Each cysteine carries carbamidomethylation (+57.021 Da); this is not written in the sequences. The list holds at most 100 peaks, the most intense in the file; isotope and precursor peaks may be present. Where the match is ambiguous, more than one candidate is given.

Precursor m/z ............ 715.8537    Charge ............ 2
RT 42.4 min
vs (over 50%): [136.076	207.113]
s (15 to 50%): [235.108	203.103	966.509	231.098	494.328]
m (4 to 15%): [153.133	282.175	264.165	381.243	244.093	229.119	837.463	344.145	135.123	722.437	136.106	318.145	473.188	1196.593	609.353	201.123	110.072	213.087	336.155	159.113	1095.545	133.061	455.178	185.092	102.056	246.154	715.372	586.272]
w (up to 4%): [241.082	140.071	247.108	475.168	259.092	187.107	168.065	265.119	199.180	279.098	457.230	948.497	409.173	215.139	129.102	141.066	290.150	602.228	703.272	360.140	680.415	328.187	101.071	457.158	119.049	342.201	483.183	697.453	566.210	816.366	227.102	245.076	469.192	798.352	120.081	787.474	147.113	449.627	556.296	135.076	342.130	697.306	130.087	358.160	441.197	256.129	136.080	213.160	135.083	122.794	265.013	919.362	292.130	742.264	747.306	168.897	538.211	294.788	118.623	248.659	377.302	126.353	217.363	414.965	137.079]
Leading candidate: AYTEEDLDLVEK[Label:13C(6)] (0.99)
Molecular formula: C56[13C]6H97N13O25; Monoisotopic mass: 1429.6920 Da; Matched intensity: 76%; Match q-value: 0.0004; From protein: C-1-tetrahydrofolate synthase, cytoplasmic (Mthfd1, Q922D8); Location: 722-733; Organism: Mus musculus; Observed mass: 1429.693 Da; Order not fixed by the main ion series: A1-Y2
Peak annotations:
m/z 153.133: y(1) +K[Label:13C(6)]
m/z 282.175: y(2) +E
m/z 381.243: y(3) +V
m/z 494.328: y(4) +L
m/z 609.353: y(5) +D
m/z 722.437: y(6) +L
m/z 837.463: y(7) +D
m/z 966.509: y(8) +E
m/z 1095.545: y(9) +E
m/z 1196.593: y(10) +T
m/z 235.108: b(2) +AY
m/z 336.155: b(3) +T
m/z 135.123: y(1)-H2O
m/z 136.106: y(1)-NH3
m/z 264.165: y(2)-H2O
m/z 948.497: y(8)-H2O
m/z 318.145: b(3)-H2O
m/z 919.362: b(8)-H2O
m/z 207.113: a(2)
m/z 201.123: internal-DL-CO
m/z 203.103: internal-TE-CO
m/z 213.087: internal-TE-H2O
m/z 213.160: internal-LV
m/z 229.119: internal-DL
m/z 231.098: internal-TE
m/z 241.082: internal-EE-H2O
m/z 245.076: internal-ED
m/z 247.108: internal-YT-H2O
m/z 259.092: internal-EE
m/z 265.119: internal-YT
m/z 328.187: internal-DLV
m/z 342.130: internal-TEE-H2O
m/z 342.201: internal-LDL
m/z 344.145: internal-DLD
m/z 358.160: internal-EDL
m/z 360.140: internal-TEE
m/z 457.230: internal-DLDL
m/z 473.188: internal-EDLD
m/z 475.168: internal-TEED
m/z 102.056: imm. E
m/z 136.076: imm. Y
m/z 137.079: imm. Y isotope

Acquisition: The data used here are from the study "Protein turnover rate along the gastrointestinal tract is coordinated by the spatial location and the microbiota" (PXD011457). Species sampled: Mus musculus. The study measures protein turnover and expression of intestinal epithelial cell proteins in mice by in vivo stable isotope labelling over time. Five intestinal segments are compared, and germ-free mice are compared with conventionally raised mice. Recorded for this sample: treatment: germ-free. The protease used was trypsin. Dissociation method: HCD.